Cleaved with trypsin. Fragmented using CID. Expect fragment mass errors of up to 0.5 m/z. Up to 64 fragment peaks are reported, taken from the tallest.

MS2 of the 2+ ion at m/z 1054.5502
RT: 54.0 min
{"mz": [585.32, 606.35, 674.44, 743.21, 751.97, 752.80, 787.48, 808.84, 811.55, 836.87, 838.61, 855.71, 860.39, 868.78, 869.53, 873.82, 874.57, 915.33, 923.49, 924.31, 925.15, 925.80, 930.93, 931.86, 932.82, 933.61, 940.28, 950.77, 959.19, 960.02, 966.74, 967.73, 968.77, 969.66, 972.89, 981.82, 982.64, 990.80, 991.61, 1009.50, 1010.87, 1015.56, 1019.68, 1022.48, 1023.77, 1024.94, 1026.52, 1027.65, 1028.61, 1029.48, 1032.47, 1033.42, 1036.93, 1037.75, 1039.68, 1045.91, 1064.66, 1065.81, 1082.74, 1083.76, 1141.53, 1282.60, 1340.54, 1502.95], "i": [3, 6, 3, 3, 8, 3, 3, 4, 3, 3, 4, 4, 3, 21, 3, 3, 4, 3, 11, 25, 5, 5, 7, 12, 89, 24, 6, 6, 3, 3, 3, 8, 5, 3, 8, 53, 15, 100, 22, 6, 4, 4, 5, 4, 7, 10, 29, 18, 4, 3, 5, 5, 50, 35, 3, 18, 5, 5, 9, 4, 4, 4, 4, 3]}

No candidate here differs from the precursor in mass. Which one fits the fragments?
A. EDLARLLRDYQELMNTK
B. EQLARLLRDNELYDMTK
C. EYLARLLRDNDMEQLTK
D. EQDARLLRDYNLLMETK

Choose A, EDLARLLRDYQELMNTK.

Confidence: 0.90
Fragment assignments: y15++ (932.82), b16++ (981.82), y8 (1026.52), y8 iso1 (1027.65), precursor-H2O++ (1045.91), y15-H2O++ (923.49), b9 (1082.74), b8 (967.73), y5 (606.35), y8-NH3 (1009.50), b8 iso1 (968.77), b9-H2O (1064.66), b9 iso1 (1083.76), y9 (1141.53), b12 (1502.95), b7 (811.55), b5 (585.32)